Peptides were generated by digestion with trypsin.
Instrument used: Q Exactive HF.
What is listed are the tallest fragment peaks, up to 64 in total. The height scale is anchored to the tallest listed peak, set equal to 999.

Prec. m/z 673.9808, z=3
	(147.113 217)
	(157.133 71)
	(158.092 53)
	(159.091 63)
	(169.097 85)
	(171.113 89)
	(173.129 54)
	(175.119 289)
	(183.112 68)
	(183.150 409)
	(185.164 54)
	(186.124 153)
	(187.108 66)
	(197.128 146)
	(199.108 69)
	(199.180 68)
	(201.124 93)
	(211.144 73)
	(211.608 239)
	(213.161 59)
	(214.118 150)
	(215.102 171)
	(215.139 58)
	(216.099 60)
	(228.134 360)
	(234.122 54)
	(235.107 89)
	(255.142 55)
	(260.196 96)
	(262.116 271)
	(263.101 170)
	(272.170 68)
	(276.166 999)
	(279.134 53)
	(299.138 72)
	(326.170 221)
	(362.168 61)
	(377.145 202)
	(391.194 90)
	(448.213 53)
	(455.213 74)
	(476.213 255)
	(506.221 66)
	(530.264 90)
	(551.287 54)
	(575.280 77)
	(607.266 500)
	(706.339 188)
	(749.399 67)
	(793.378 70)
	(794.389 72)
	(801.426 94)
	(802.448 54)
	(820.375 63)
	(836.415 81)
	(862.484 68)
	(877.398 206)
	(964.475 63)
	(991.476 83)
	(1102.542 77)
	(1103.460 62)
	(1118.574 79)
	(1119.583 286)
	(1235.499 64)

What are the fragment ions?
175.12 y1+ | 276.17 y2+ | 391.19 y3+ | 506.22 y4+ | 607.27 y5+ | 706.34 y6+ | 820.38 y7+ | 877.40 y8+ | 1235.50 y11+ | 215.10 b2+ | 362.17 b3+ | 476.21 b4+ | 575.28 b5+ | 158.09 y1-NH3+ | 1103.46 y10-NH3+ | 187.11 a2+ | 448.21 a4+ | 326.17 int PLD | 377.15 int DFN | 455.21 int PLDE

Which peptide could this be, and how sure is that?
VDFNVPLDENGNVTDDTR
Estimated confidence: almost certain

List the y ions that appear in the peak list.
y1, y2, y3, y4, y5, y6, y7, y8 and y11.